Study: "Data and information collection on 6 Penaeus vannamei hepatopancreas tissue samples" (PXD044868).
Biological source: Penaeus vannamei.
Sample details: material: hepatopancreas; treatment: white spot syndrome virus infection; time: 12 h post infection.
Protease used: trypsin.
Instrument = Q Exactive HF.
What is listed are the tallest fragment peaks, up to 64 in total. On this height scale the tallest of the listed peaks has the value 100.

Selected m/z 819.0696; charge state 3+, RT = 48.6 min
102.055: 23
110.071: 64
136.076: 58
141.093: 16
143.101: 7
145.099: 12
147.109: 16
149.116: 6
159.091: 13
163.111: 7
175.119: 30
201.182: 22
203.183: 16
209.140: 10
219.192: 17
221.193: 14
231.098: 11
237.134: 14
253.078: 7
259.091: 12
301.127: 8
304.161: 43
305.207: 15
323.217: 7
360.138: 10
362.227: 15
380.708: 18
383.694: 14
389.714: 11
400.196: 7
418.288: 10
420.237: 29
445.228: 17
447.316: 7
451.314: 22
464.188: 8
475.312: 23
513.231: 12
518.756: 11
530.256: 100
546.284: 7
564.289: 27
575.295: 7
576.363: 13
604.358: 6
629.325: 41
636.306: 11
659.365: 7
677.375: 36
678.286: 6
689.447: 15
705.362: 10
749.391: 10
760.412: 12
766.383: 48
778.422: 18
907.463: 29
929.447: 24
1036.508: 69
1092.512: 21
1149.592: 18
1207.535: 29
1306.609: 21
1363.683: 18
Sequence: (+304.21)-DGSITEEIVDYYHVPEER
Confidence: 0.99
Modifications: an iTRAQ 8-plex tag on the N-terminus
Elemental formula: C101[13C]7H163N26[15N]O38
Precursor mass error: +0.5 ppm
Bond coverage: 15 of 17
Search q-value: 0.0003
Source protein: Phosphotransferase (B1N691)
Observed mass: 2454.187 Da
Order not shown by the fragments: G2-S3, P15-E16
Matched peaks: y1 = 175.119; y2 = 304.161; y4 = 530.256; y5 = 629.325; y6 = 766.383; y6++ = 383.694; y7 = 929.447; y8 = 1092.512; y9 = 1207.535; y10 = 1306.609; b1 = 420.237; b3 = 564.289; b4 = 677.375; b5 = 778.422; b6 = 907.463; b7 = 1036.508; b8 = 1149.592; b10 = 1363.683; y4-NH3 = 513.231; b3-H2O = 546.284; b4-H2O = 659.365; b5-H2O = 760.412; int(HV-CO) = 209.140; int(TE) = 231.098; int(HV) = 237.134; int(EE) = 259.091; int(YH) = 301.127; int(TEE) = 360.138; int(YHV) = 400.196; int(YYH) = 464.188; imm. E = 102.055; imm. H = 110.071; imm. Y = 136.076